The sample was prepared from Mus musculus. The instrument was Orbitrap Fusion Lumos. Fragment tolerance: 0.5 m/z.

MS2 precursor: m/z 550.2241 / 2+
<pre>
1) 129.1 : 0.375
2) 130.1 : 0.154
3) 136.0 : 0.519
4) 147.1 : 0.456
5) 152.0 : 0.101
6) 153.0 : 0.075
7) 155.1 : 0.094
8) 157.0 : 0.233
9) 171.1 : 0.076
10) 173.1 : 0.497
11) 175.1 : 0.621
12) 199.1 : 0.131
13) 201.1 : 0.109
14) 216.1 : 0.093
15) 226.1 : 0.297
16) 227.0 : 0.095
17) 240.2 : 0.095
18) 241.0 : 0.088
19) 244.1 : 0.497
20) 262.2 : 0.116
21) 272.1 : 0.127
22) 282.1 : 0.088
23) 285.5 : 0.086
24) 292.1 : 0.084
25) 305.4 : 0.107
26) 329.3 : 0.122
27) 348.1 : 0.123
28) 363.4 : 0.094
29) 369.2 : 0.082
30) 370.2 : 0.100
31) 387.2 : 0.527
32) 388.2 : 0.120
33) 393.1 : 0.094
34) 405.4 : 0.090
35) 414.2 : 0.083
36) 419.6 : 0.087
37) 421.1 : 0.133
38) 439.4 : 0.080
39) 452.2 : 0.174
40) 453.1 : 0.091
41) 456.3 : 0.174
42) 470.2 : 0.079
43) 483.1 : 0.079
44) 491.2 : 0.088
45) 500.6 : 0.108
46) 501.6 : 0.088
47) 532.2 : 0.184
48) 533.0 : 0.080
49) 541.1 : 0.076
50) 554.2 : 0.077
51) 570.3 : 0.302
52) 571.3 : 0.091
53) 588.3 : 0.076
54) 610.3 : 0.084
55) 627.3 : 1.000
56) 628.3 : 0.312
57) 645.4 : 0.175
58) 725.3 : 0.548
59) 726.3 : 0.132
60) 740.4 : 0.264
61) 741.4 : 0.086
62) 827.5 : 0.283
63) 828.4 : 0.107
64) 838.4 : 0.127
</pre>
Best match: SSSLGNS[+79.9663]PDR (confident, 99%)
Mods: phosphorylation on S7
Intensity explained: 54%
Protein: Alpha-tubulin N-acetyltransferase 1 (Atat1, Q8K341)
Residues: 270-279
Taxon: Mus musculus
Observed mass: 1098.434 Da
Residues whose order the peaks leave open: G5-N6, P8-R10
Fragment ions: 147.1 is a2, 157.0 is b2-H2O, 175.1 is y1 or b2, 244.1 is b3-H2O, 262.2 is b3, 272.1 is y2-H2O, 363.4 is y6^2, 369.2 is y3-H2O, 370.2 is y3-NH3, 387.2 is y3, 388.2 is y3 13C, 456.3 is y4-H3PO4, 541.1 is parent-H2O^2, 554.2 is y4, 570.3 is y5-H3PO4, 571.3 is y5-H3PO4 13C, 627.3 is y6-H3PO4, 628.3 is y6-H3PO4 13C, 725.3 is y6, 726.3 is y6 13C, 740.4 is y7-H3PO4, 741.4 is y7-H3PO4 13C, 827.5 is y8-H3PO4 or b9-H3PO4, 838.4 is y7